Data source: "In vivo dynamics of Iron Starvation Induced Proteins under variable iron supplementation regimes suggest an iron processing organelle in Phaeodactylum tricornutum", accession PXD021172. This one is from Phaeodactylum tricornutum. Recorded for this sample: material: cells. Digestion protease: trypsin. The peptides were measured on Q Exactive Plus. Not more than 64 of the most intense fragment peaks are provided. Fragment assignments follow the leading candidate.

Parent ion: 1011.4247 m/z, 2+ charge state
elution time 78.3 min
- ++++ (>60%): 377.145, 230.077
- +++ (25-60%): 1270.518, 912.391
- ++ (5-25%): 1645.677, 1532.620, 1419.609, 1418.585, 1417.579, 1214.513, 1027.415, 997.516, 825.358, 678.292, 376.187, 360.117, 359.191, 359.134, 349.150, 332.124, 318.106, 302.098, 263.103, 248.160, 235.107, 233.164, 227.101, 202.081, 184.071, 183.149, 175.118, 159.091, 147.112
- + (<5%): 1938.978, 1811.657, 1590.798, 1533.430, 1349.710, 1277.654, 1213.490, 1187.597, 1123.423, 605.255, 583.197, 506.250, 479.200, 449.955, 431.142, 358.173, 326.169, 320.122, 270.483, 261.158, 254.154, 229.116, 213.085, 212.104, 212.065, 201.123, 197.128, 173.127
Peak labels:
- 147.112: y1 +K
- 248.160: y2 +T
- 678.292: y5 +D[Carbamidomethyl]EE
- 825.358: y6 +F
- 912.391: y7 +S
- 1027.415: y8 +D
- 1213.490: y9 +W
- 1270.518: y10 +G
- 1417.579: y11 +F
- 1532.620: y12 +D
- 230.077: b2 +ND
- 377.145: b3 +F
- 605.255: b5 +ID
- 359.191: y3-H2O
- 212.065: b2-H2O
- 359.134: b3-H2O
- 360.117: b3-NH3
- 202.081: a2
- 349.150: a3
- 201.123: internal ID-CO
- 229.116: internal ID
- 233.164: internal FI-CO
- 235.107: internal SF
- 261.158: internal FI
- 263.103: internal DF
- 302.098: internal D[Carbamidomethyl]E
- 320.122: internal FD[Carbamidomethyl]
- 376.187: internal DFI
- 431.142: internal D[Carbamidomethyl]EE
- 159.091: Imm-W
- 1418.585: y11 M+1
What it could be:
1) NDFIDFGWDSFD[Carbamidomethyl]EETK (fair, 65%)
2) NDFIDFGWDSFDE[Carbamidomethyl]ETK (speculative, 10%)
3) anything else (speculative, 25%)
Observed mass: 2020.835 Da